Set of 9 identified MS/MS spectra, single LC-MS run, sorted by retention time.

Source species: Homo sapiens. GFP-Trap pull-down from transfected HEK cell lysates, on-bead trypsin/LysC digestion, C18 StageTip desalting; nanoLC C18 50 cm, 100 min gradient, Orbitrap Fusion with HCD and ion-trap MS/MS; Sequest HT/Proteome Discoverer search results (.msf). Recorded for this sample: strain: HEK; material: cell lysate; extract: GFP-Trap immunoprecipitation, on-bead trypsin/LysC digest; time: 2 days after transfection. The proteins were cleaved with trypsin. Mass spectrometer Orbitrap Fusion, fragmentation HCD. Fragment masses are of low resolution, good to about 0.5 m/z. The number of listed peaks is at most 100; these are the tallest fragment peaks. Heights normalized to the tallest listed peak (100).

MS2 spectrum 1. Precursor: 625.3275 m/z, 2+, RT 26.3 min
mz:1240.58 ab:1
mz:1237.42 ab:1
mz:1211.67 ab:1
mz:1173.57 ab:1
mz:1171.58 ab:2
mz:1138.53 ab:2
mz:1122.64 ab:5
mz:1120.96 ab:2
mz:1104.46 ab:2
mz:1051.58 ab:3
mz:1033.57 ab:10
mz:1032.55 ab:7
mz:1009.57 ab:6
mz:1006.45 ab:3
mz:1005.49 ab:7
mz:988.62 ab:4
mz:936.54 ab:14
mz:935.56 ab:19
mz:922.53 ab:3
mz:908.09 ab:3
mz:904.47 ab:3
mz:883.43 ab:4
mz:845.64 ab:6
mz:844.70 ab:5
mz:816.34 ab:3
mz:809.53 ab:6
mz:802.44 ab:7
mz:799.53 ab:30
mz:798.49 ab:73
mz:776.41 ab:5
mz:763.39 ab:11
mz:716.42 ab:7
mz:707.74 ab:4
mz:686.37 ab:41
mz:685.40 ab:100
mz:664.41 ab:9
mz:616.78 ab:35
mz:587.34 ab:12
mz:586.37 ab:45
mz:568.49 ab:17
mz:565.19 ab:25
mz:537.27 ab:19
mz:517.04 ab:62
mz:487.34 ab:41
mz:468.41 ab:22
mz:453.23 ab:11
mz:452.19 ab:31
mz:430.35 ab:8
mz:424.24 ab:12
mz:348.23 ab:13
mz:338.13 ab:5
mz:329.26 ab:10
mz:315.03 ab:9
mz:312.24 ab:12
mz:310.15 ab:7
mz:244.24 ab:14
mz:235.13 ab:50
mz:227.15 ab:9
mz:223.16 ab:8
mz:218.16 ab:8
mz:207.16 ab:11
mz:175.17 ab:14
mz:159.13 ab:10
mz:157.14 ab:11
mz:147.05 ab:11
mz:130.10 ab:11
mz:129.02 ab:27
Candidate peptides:
#1 NCPHIVVGTPGR (probable)
Species: Homo sapiens; Measured neutral mass: 1248.640 Da
Peaks accounted for:
157.14 y1-H2O
175.17 y1
218.16 b2
312.24 y3-NH3
315.03 b3
329.26 y3
424.24 a4
430.35 y4
452.19 b4
453.23 b4+i
468.41 y9^2
487.34 y5
517.04 y10^2
537.27 a5
565.19 b5
568.49 y11^2
586.37 y6
587.34 y6+i
664.41 b6
685.40 y7
686.37 y7+i
763.39 b7
798.49 y8
799.53 y8+i
802.44 b8-H2O
904.47 b9-NH3
935.56 y9
936.54 y9+i
1032.55 y10

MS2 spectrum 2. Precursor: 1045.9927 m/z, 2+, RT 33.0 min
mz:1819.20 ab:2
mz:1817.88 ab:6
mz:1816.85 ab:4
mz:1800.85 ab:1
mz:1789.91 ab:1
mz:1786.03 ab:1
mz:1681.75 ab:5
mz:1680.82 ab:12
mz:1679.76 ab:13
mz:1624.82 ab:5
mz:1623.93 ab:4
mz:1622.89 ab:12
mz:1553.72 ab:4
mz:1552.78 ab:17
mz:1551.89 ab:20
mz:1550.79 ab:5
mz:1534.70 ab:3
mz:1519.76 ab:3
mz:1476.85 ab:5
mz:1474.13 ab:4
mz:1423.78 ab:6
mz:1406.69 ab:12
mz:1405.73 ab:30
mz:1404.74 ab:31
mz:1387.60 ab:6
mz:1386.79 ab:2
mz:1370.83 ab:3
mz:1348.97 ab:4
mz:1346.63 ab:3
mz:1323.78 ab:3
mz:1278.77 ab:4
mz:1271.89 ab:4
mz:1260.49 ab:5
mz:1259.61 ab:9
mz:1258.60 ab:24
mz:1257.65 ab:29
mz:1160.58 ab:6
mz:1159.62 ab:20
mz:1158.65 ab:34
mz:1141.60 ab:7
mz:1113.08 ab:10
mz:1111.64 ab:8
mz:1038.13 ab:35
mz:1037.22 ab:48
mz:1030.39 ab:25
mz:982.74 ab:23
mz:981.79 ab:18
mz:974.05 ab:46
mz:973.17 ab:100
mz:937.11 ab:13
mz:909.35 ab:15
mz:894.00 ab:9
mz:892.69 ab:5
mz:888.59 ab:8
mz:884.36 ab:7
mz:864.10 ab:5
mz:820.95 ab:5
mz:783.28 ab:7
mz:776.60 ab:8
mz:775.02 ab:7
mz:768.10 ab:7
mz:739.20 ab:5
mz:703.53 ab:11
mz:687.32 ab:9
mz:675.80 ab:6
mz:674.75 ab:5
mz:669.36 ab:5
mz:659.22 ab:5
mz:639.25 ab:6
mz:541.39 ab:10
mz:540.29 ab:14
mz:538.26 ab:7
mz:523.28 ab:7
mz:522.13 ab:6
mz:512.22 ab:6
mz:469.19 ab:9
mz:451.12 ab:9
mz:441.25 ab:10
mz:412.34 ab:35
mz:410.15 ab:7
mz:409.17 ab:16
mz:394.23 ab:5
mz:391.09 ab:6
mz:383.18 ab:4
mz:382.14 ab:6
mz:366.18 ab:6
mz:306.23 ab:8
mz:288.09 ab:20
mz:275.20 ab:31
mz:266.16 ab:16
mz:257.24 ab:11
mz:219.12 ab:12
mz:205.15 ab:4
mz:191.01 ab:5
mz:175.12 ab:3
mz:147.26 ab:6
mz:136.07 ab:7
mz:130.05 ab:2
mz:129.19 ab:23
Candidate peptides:
#1 MSSYAFFVQTCREEHKK (probable)
Measured neutral mass: 2089.971 Da
Peaks accounted for:
129.19 y1-H2O
136.07 Y immonium
147.26 y1
219.12 b2
257.24 y2-H2O
275.20 y2
288.09 b3-H2O
306.23 b3
394.23 y3-H2O
412.34 y3
441.25 a4
451.12 b4-H2O
469.19 b4
512.22 a5
540.29 b5
541.39 y4
669.36 b6-H2O
687.32 b6
776.60 y12^2
937.11 y15^2
973.17 b16^2
1030.39 y8
1037.22 precursor-H2O^2
1141.60 y9-NH3
1158.65 y9
1159.62 y9+i
1257.65 y10
1258.60 y10+i
1386.79 y11-H2O
1404.74 y11
1405.73 y11+i
1534.70 y12-NH3
1550.79 b13
1551.89 y12
1552.78 y12+i
1622.89 y13
1623.93 y13+i
1679.76 b14
1680.82 b14+i
1786.03 y14
1816.85 b15

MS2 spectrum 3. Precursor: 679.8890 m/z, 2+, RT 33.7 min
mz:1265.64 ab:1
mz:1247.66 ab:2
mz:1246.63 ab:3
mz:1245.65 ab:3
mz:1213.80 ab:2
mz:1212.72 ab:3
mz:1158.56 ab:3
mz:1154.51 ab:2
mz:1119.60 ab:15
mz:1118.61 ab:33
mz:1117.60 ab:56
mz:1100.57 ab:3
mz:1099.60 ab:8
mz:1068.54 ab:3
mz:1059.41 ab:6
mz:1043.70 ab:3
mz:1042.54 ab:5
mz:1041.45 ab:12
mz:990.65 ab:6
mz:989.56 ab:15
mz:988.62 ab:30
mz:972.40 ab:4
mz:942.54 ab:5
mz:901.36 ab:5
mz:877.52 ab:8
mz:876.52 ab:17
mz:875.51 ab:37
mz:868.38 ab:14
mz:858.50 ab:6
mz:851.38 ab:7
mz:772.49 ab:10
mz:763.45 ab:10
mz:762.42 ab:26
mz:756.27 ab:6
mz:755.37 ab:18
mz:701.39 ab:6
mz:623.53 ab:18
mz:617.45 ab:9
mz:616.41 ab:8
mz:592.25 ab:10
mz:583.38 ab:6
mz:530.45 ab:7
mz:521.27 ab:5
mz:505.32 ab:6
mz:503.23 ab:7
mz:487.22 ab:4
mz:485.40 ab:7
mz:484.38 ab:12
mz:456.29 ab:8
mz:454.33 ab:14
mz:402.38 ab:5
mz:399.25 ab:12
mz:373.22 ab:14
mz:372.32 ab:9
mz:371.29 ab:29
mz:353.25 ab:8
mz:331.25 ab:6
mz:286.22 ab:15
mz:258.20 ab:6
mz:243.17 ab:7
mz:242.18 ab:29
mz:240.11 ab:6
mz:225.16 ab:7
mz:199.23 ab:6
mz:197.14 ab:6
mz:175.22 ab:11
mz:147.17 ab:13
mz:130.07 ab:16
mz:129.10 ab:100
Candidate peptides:
#1 LKEIICEQAAIK (probable)
Species: Homo sapiens; Measured neutral mass: 1357.763 Da
Peaks accounted for:
129.10 y1-H2O
147.17 y1
225.16 b2-NH3
242.18 b2
331.25 y3
353.25 b3-H2O
371.29 b3
372.32 b3+i
402.38 y4
456.29 a4
484.38 b4
530.45 y5
623.53 y11^2
762.42 y7
763.45 y7+i
858.50 y8-NH3
875.51 y8
876.52 y8+i
988.62 y9
989.56 y9+i
1099.60 b10
1117.60 y10
1118.61 y10+i
1212.72 b11
1213.80 b11+i
1245.65 y11
1246.63 y11+i

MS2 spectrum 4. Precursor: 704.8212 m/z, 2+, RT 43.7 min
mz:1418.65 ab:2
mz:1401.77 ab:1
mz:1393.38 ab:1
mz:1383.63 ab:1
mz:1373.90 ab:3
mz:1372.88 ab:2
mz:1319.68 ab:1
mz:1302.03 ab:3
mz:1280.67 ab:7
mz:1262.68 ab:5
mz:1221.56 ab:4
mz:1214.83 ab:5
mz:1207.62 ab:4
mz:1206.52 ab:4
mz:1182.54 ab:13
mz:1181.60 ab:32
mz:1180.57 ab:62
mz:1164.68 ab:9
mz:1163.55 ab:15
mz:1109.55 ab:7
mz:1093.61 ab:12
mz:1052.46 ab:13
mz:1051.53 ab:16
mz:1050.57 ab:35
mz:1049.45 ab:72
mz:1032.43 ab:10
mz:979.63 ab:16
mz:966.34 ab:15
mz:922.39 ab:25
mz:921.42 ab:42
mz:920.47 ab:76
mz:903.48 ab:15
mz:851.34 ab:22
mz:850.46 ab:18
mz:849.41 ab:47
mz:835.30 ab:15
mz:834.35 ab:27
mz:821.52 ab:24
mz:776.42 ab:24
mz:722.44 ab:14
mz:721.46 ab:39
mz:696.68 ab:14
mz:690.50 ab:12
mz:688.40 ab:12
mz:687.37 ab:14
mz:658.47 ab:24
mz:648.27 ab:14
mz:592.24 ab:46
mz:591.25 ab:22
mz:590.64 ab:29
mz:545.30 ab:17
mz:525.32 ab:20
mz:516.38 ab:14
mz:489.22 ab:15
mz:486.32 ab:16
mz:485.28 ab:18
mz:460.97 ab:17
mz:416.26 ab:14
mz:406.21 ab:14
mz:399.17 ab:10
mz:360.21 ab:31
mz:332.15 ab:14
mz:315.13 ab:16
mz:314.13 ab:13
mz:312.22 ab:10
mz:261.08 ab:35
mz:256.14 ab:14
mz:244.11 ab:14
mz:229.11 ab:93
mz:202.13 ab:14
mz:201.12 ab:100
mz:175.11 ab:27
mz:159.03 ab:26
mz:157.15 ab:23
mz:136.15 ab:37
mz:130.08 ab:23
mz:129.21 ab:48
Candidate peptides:
#1 DLMEAQEWCRK (probable)
Species: Homo sapiens; Measured neutral mass: 1407.628 Da
Peaks accounted for:
129.21 y1-H2O
159.03 W immonium
201.12 a2
229.11 b2
332.15 a3
360.21 b3
406.21 y3
460.97 y7^2
489.22 b4
516.38 y8-H2O^2
525.32 y8^2
591.25 y9^2
592.24 y4
721.46 y5
722.44 y5+i
849.41 y6
850.46 y6+i
920.47 y7
921.42 y7+i
1032.43 y8-NH3
1049.45 y8
1050.57 y8+i
1163.55 y9-NH3
1164.68 y9-NH3+i
1180.57 y9
1181.60 y9+i
1262.68 b10

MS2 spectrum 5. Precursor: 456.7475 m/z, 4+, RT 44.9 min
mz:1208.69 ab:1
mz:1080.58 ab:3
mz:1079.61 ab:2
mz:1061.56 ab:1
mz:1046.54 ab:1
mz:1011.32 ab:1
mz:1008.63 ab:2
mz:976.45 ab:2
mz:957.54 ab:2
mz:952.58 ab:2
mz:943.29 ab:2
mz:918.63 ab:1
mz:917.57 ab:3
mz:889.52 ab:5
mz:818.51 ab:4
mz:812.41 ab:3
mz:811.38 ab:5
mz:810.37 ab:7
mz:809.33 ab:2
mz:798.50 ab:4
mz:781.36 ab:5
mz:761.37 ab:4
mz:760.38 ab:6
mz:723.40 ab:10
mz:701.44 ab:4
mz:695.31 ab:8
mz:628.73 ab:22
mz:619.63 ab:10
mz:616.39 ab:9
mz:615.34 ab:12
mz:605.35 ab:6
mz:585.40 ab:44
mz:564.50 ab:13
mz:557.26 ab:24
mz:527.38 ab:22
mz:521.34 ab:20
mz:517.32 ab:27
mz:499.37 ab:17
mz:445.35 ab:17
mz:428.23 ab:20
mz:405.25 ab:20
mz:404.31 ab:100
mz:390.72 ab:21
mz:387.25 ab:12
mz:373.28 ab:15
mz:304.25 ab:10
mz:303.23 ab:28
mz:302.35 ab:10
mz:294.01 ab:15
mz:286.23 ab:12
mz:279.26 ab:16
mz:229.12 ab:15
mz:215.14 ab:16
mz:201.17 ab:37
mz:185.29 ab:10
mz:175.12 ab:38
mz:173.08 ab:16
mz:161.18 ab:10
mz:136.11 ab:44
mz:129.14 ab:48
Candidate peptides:
#1 DLKAVKYVECSALTQR (probable)
Species: Homo sapiens; Measured neutral mass: 1822.961 Da
Peaks accounted for:
136.11 Y immonium
175.12 y1
201.17 a2
229.12 b2
303.23 y2
387.25 y3-NH3
404.31 y3
405.25 y3+i
428.23 b4
445.35 y8-H2O^2
499.37 a5 or y4-H2O
517.32 y4
527.38 b5
585.40 y10^2
760.38 y7-H2O
798.50 y14^2
818.51 b7
917.57 b8
918.63 b8+i
1046.54 b9

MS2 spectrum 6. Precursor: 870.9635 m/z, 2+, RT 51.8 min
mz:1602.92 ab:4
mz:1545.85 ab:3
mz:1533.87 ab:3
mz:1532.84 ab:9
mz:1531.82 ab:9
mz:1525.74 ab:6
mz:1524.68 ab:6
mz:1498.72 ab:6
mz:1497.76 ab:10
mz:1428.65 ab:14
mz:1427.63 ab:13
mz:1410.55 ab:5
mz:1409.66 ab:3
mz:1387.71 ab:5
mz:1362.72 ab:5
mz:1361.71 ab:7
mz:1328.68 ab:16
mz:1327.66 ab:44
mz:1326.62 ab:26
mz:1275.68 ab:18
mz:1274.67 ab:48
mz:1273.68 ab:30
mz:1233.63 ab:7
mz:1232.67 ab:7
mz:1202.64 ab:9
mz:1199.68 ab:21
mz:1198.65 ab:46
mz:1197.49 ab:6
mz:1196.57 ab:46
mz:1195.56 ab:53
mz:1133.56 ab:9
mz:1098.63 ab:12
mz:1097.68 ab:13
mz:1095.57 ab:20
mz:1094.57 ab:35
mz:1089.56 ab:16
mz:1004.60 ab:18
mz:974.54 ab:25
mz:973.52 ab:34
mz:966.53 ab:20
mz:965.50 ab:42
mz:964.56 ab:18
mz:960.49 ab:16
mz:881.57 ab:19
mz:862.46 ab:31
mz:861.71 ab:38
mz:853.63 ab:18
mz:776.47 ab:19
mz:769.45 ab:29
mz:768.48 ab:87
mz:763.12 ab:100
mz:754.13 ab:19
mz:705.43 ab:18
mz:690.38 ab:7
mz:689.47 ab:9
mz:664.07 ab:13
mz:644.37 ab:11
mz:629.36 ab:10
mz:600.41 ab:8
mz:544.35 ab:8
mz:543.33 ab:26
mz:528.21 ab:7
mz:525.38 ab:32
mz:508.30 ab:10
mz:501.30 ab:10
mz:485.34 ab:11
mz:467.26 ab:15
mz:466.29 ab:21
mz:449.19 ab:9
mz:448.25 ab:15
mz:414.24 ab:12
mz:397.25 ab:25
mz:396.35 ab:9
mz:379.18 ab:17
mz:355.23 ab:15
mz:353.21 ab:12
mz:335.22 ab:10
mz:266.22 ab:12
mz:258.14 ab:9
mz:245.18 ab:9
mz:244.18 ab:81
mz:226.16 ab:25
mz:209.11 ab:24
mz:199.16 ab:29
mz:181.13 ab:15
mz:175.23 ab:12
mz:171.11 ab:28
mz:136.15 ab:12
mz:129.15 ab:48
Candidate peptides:
#1 GLDKETCLIPAVQEPK (probable)
Species: Homo sapiens; Measured neutral mass: 1739.912 Da
Peaks accounted for:
129.15 y1-H2O
171.11 b2
226.16 y2-H2O
244.18 y2
258.14 a3
355.23 y3-H2O
396.35 b4-H2O
397.25 b4-NH3
414.24 b4
501.30 y4
525.38 b5-H2O
543.33 b5
544.35 b5+i
600.41 y5
644.37 b6
768.48 y7
769.45 y7+i
861.71 precursor-H2O^2
881.57 y8
973.52 b9
974.54 b9+i
1097.68 y10
1098.63 y10+i
1198.65 y11
1199.68 y11+i
1327.66 y12
1328.68 y12+i
1497.76 b14
1498.72 b14+i

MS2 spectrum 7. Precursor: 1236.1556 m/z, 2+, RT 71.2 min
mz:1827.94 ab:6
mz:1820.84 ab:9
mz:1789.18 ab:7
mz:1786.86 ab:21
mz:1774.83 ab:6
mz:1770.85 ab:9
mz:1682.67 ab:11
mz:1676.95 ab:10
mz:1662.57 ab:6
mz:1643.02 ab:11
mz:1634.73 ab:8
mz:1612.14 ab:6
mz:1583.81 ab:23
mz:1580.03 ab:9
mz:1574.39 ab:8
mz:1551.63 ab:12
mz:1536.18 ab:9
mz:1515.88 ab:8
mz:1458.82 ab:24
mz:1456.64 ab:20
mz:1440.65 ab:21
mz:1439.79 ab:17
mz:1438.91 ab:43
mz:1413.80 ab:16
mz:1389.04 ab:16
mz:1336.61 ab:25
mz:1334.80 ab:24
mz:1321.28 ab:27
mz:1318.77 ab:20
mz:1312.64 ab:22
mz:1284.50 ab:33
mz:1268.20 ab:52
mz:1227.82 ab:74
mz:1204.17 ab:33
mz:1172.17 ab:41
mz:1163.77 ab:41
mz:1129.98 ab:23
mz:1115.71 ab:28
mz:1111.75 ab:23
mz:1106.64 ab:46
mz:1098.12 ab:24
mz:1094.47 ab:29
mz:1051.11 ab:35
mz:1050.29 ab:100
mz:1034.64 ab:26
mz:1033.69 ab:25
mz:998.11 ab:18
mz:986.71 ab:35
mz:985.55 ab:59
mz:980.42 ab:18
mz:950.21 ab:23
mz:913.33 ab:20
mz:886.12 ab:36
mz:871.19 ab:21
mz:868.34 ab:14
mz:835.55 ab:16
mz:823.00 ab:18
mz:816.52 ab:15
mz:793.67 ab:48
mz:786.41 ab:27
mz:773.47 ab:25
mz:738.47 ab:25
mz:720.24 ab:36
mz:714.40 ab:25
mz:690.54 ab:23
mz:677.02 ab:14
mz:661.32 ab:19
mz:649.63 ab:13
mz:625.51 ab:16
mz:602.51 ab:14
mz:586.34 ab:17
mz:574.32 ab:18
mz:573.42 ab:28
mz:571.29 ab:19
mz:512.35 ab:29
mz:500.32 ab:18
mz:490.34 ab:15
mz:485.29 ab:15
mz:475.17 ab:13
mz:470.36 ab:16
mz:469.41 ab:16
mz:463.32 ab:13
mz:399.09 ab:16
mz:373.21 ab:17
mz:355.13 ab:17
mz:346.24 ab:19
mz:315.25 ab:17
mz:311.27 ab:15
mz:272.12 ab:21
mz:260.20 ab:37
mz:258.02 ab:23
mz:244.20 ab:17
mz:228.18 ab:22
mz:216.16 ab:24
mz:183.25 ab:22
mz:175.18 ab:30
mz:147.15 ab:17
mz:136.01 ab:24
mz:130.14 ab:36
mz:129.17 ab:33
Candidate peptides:
#1 RFAHLLNQSQQDFLAEAELLK (confident)
Mass error: -0.1 ppm; Matched intensity: 28%; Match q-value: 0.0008; Species: Homo sapiens; Measured neutral mass: 2470.297 Da; Order not shown by the fragments: R1-H4, N7-D12, A15-E16
Peaks accounted for:
129.17 a1
130.14 y1-NH3
147.15 y1
260.20 y2
373.21 y3
512.35 b4
573.42 y5
625.51 b5
738.47 b6
773.47 y7
793.67 b13^2
835.55 b7-NH3
950.21 b16^2
985.55 b17^2
1033.69 y9
1050.29 b18^2
1106.64 b19^2
1438.91 b12
1439.79 b12+i

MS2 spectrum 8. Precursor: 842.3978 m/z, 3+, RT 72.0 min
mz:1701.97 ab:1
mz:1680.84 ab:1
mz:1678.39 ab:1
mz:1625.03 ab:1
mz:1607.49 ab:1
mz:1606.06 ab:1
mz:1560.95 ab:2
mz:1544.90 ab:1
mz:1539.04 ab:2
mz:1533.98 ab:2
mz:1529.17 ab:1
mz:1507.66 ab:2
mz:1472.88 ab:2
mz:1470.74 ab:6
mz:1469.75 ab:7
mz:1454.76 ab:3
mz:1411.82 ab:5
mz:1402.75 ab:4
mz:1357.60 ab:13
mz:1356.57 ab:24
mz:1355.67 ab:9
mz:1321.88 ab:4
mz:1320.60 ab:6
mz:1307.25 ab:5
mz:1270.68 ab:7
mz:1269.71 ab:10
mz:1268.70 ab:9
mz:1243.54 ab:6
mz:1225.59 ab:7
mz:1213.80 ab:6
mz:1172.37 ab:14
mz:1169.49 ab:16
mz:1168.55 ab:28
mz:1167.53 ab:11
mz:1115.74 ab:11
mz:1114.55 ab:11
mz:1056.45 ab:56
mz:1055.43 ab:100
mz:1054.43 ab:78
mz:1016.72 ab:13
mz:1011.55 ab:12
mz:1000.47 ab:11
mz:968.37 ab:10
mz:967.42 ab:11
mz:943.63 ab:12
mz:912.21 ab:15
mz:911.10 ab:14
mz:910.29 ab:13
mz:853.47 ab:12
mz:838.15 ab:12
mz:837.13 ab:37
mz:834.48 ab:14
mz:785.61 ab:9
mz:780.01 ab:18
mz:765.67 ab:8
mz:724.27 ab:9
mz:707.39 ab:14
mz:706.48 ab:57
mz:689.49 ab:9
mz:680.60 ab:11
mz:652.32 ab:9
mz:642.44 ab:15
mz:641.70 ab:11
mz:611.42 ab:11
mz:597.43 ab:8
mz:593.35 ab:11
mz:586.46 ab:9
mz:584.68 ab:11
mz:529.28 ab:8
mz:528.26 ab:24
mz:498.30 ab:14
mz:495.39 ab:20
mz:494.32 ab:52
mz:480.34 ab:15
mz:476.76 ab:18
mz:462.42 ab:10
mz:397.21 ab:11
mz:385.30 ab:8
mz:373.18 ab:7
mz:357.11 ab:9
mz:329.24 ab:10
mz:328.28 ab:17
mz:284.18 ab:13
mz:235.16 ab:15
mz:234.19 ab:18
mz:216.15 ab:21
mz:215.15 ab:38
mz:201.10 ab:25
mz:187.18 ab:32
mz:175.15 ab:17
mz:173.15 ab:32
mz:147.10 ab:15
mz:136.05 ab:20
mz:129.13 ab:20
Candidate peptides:
#1 SLLDTREHCLNEFNFPDPYSK (probable)
Species: Homo sapiens; Measured neutral mass: 2524.172 Da
Peaks accounted for:
129.13 y1-H2O
136.05 Y immonium
147.10 y1
173.15 a2
201.10 b2
215.15 b4^2
234.19 y2
397.21 y3
476.76 b8^2
494.32 y4
495.39 y4+i
528.26 b9^2
584.68 b10^2
641.70 b11^2
706.48 b12^2 or y6
780.01 b13^2
837.13 b14^2
853.47 y7
910.29 b15^2
967.42 y8
1016.72 b17^2
1055.43 b9
1056.45 b9+i
1114.55 y9
1168.55 b10
1169.49 b10+i
1225.59 y10-H2O
1243.54 y10
1411.82 b12
1470.74 y12

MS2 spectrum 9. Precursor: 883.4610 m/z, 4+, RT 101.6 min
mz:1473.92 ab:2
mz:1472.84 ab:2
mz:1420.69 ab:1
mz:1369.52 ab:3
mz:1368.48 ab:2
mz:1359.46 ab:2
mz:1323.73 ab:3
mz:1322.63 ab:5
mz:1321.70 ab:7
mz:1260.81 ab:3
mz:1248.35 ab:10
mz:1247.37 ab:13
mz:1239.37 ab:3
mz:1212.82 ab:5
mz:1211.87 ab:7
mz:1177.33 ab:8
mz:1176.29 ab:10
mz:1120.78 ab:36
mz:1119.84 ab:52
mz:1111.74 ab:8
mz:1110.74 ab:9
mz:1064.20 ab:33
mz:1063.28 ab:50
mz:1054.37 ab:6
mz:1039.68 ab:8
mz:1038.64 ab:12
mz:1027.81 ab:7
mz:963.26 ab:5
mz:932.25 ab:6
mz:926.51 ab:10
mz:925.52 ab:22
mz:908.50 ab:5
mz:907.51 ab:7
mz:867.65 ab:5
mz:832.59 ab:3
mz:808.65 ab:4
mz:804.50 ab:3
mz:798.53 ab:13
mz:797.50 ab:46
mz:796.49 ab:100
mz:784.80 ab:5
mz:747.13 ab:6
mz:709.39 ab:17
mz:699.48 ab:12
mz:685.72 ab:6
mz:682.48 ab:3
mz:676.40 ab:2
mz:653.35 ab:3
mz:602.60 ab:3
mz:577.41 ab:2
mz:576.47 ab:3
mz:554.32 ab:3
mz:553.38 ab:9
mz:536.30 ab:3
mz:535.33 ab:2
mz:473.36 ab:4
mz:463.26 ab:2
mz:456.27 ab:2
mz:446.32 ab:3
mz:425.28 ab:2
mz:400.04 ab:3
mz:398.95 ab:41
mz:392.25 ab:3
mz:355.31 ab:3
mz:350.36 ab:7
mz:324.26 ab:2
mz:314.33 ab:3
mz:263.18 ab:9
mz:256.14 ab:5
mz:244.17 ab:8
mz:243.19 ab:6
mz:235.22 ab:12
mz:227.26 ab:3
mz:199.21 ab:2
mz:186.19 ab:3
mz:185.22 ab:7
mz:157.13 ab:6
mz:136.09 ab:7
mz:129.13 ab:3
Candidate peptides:
#1 YVECSALTQRGLKNVFDEAILAALEPPETQPK (probable)
Species: Homo sapiens; Measured neutral mass: 3529.815 Da
Peaks accounted for:
129.13 y1-H2O
227.26 y2-NH3
235.22 a2
244.17 y2
263.18 b2
350.36 y6^2
355.31 y3-NH3
392.25 b3
398.95 y7^2
456.27 y4-NH3
473.36 y4
576.47 b10^2
653.35 b6
682.48 y6-NH3
699.48 y6
709.39 b19^3
796.49 y7
797.50 y7+i
907.51 y8-H2O
925.52 y8
926.51 y8+i
963.26 b17^2
1038.64 y9
1039.68 y9+i
1063.28 b19^2
1110.74 b20-H2O^2
1119.84 b20^2
1176.29 b21^2
1211.87 b22^2
1247.37 b23^2
1321.70 b12
1322.63 b12+i
1368.48 b25^2